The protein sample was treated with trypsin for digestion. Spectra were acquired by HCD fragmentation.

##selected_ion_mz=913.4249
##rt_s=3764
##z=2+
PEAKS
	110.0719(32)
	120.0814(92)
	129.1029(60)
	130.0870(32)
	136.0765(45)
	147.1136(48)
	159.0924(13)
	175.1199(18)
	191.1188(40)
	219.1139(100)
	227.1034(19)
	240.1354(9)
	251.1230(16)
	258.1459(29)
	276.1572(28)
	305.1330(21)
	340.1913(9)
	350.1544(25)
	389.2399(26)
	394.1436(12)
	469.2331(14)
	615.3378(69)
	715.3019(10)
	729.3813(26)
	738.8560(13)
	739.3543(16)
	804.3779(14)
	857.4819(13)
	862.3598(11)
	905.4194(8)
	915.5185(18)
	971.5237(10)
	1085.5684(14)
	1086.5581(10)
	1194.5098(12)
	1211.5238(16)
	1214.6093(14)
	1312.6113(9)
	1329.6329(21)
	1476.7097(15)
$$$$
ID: FAMFDENNKNPELEK (prob. 99%)
Modifications: none; Molecular formula: C80H120N20O27S; Intensity explained: 78%; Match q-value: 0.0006; Neutral mass: 1824.835 Da; Peptide ends: one end was not made by the enzyme; Residues whose order the peaks leave open: F1-A2, P11-E12
What each peak is:
147.11  y1
276.16  y2
389.24  y3
615.34  y5
729.38  y6
857.48  y7
971.52  y8
1085.57  y9
1214.61  y10
1329.63  y11
1476.71  y12
738.86  y12^2
804.38  y13^2
219.11  b2
350.15  b3
1211.52  b10
129.10  y1-18
130.09  y1-17
258.15  y2-18
1312.61  y11-17
191.12  a2
227.10  internal PE
340.19  internal PEL
394.14  internal MFD
469.23  internal PELE
120.08  immonium F
739.35  y12^2 13C